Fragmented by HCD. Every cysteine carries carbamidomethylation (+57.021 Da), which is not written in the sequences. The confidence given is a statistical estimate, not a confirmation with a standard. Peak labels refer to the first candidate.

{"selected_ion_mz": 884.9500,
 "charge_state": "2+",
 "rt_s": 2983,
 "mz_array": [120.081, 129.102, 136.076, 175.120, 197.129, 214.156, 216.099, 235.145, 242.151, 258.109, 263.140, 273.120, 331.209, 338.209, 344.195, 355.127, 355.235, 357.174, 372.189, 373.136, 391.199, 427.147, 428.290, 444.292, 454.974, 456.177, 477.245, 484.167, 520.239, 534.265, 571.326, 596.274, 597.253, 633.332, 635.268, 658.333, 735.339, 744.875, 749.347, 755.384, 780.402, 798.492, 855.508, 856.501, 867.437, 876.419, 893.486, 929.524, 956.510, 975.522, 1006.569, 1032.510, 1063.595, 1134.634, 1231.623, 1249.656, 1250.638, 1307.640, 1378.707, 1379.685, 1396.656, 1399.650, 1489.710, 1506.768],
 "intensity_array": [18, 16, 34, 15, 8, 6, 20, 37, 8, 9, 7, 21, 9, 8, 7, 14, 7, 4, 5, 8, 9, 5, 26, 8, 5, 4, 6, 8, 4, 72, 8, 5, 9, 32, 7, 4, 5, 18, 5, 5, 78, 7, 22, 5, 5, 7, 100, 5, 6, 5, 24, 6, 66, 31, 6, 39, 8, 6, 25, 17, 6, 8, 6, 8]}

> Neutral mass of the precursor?
The expression (m/z − 1.00728) × 2 evaluates to 1767.885 Da.

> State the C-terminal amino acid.
Arginine, R.

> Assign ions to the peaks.
175.120  y1 +R
477.245  y4 +STN
534.265  y5 +G
633.332  y6 +V
780.402  y7 +F
893.486  y8 +I
1006.569  y9 +I
1063.595  y10 +G
1134.634  y11 +A
1249.656  y12 +D
1378.707  y13 +E
1506.768  y14 +Q
263.140  b2 +YV
391.199  b3 +Q
520.239  b4 +E
635.268  b5 +D
876.419  b8 +AGI
1379.685  b13
744.875  y14-H2O++
235.145  a2
216.099  internal-TN
242.151  internal-AGI
258.109  internal-QE
355.127  internal-QED-H2O
355.235  internal-AGII
373.136  internal-QED
120.081  imm(F)
136.076  imm(Y)

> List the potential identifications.
#1 YVQEDAGIIFVGSTNR	99%

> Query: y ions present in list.
y1, y4, y5, y6, y7, y8, y9, y10, y11, y12, y13 and y14.

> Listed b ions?
b2, b3, b4, b5, b8 and b13.

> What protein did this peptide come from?
Protein-glutamine gamma-glutamyltransferase E (TGM3, Q08188), residues 155 to 170.